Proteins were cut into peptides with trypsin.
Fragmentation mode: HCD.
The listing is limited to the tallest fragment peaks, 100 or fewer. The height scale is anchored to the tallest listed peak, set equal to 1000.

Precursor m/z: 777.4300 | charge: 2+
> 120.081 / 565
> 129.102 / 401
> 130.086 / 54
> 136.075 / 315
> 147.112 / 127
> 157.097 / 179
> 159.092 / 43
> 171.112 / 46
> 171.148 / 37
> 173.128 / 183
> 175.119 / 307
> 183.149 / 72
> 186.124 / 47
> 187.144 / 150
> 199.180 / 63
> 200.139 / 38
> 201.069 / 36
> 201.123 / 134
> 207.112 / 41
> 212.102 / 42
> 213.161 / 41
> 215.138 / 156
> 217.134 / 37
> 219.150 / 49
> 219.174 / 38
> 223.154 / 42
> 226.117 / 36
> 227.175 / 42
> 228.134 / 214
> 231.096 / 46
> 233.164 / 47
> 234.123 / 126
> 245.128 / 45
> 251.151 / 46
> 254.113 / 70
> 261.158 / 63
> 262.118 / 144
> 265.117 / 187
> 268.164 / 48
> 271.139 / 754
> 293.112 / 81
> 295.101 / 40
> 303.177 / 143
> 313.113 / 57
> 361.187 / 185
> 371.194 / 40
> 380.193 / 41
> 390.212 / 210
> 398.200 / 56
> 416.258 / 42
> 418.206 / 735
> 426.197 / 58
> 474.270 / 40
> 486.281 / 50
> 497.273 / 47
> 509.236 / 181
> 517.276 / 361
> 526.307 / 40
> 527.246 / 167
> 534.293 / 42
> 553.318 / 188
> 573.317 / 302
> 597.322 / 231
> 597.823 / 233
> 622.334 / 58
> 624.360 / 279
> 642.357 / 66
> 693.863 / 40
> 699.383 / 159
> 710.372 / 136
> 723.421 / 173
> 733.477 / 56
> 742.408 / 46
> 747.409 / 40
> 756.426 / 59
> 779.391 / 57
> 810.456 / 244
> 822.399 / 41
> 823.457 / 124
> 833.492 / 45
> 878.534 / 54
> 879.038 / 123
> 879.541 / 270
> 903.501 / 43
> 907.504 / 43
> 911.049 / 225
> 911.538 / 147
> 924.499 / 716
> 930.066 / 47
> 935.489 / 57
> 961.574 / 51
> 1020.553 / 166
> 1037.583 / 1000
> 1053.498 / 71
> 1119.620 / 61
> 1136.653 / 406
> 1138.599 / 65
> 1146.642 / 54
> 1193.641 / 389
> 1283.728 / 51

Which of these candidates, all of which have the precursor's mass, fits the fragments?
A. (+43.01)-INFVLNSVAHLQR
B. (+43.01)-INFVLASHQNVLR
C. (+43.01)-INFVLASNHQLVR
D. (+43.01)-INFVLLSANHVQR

A: (+43.01)-INFVLNSVAHLQR. b and y ions matched: 18 for A, 11 for B, 11 for C and 12 for D.

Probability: 99%
Peaks accounted for: 120.08: imm(F); 129.10: a1; 157.10: b1; 171.11: VA internal; 175.12: y1; 200.14: LN-CO internal; 213.16: VL internal; 223.15: HL-CO internal; 228.13: LN internal; 234.12: NF-CO internal; 251.15: HL internal; 254.11: b2-NH3; 262.12: NF internal; 271.14: b2; 303.18: y2; 361.19: NFV internal; 390.21: a3; 416.26: y3; 418.21: b3; 474.27: NFVL internal; 517.28: b4; 553.32: y4; 624.36: y5; 642.36: y11^2; 699.38: y12^2; 723.42: y6; 810.46: y7; 924.50: y8; 1020.55: y9-NH3; 1037.58: y9; 1119.62: y10-NH3; 1136.65: y10; 1138.60: b10; 1283.73: y11